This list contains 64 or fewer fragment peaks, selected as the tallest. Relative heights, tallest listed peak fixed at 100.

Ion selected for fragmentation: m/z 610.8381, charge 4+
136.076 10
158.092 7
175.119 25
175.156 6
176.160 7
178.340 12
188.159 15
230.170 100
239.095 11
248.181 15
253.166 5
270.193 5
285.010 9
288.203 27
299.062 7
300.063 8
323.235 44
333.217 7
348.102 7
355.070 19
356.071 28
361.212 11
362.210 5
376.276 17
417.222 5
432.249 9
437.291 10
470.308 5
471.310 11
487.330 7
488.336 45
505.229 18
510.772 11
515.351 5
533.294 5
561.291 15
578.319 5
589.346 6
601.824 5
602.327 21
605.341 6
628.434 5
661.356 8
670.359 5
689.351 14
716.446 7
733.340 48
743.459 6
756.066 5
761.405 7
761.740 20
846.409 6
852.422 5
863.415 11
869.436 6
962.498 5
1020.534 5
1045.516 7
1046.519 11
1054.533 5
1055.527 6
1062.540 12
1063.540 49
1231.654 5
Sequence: (tmt)-MAEQYK(tmt)EQAEK(tmt)GNAR (0.99)
PTMs: a TMT 6/10/11-plex tag on the N-terminus, a TMT 6/10/11-plex tag on K6 and a TMT 6/10/11-plex tag on K11; Calculated mass: 2439.3149 Da; Mass error: +3.4 ppm; Intensity explained: 28%; Observed mass: 2439.323 Da
Fragment matches:
136.076 immonium Y
158.092 y1-NH3
175.119 y1
230.170 tag ion
333.217 a1
361.212 b1
417.222 y4
432.249 b2
533.294 a3
561.291 b3
605.341 b6^2
661.356 b7-NH3^2
670.359 y13^3
689.351 b4
852.422 b5
1231.654 y9

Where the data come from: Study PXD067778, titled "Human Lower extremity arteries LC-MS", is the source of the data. Species sampled: Homo sapiens. The study screens proteins in lower extremity arteries from patients with type 2 diabetes and from non-diabetic controls to find therapeutic targets for diabetic vascular complications. Three diabetic and three control artery samples, obtained at amputation, were labelled with a 6-plex TMT and measured together in repeated injections. Experimental condition: material: lower extremity artery. Digestion of the proteins employed trypsin. Data were collected with HCD fragmentation on TripleTOF 5600.